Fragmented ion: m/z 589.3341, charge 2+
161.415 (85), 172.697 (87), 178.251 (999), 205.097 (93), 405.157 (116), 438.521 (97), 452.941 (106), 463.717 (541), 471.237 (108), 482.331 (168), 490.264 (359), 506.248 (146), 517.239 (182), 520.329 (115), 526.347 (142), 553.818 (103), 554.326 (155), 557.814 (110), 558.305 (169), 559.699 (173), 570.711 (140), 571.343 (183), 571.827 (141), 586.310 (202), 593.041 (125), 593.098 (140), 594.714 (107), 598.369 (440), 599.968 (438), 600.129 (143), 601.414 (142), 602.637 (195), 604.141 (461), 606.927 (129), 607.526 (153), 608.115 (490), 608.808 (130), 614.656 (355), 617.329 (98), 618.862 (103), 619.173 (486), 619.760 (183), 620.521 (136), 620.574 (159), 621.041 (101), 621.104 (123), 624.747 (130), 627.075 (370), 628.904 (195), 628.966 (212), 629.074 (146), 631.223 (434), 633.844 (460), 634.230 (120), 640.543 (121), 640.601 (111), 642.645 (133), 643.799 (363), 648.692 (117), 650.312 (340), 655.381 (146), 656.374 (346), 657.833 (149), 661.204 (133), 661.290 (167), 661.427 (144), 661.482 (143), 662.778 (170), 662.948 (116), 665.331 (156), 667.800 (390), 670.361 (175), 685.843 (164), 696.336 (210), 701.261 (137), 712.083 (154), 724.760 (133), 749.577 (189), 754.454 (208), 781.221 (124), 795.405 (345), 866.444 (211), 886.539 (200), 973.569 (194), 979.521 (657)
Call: VVLAVKEFSW - 90%
Modifications: none; Precursor mass error: -0.6 ppm; Explained intensity: 14%; Cleavages seen: 6 of 9; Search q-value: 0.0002; Source protein: Protein ELYS (AHCTF1, Q8WYP5); Residues: 79-88; Precursor neutral mass: 1176.654 Da
Fragment matches: y1 205.097, b5 482.331, y8++ 490.264, y5 696.336, y6 795.405, y7 866.444, b8 886.539, b9 973.569, y8 979.521

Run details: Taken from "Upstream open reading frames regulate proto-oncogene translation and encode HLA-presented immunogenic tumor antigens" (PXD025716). The sample was obtained from Homo sapiens. Experimental condition: material: CD34-enriched hematopoietic progenitor cells from mobilized blood; clinical group: benign (no hematological malignancy); extract: HLA class I peptides (W6/32 immunoaffinity); method: nano-LC-MS/MS, Orbitrap Fusion Lumos, CID, positive. The peptides went into the measurement without being digested by a protease. For these spectra the fragmentation method was CID.